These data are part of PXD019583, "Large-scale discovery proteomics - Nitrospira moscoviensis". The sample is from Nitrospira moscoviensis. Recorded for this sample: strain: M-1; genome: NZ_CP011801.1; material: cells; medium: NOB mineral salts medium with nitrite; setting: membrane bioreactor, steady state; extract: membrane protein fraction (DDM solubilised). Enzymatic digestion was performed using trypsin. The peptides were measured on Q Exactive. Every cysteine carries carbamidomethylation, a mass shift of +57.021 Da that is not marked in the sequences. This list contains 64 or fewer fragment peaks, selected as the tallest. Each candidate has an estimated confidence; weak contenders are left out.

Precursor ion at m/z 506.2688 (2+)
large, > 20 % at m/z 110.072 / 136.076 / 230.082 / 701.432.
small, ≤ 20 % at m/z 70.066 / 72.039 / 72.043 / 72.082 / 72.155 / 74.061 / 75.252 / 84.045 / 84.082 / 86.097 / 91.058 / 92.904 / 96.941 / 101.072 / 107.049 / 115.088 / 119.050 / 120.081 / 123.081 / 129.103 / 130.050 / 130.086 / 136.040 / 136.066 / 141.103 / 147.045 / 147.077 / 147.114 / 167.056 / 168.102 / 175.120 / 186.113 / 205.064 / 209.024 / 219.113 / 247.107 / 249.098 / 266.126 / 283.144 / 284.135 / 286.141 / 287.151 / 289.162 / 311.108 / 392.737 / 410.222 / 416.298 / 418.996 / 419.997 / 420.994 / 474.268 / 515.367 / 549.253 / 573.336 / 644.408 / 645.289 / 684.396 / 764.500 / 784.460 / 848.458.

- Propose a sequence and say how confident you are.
  YM[+15.9949]GEVLRK
Confidence: 99%

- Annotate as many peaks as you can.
  y1	147.114
y3	416.298
y4	515.367
y5	644.408
y6	701.432
y7	848.458
b2	311.108
y1-H2O	129.103
y1-NH3	130.086
y6-NH3	684.396
b2-CH4SO	247.107
parent-CH4SO++	474.268
int GEV	286.141
imm. V	72.082
imm. E-H2O	84.045
imm. K-NH3	84.082
imm. L/I	86.097
imm. Y	136.076

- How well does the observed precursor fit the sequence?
  Referenced to the computed m/z of 506.2682, the error is +1.1 ppm.

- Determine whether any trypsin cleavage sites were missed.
  Cleavage was missed after R7, for a total of 1.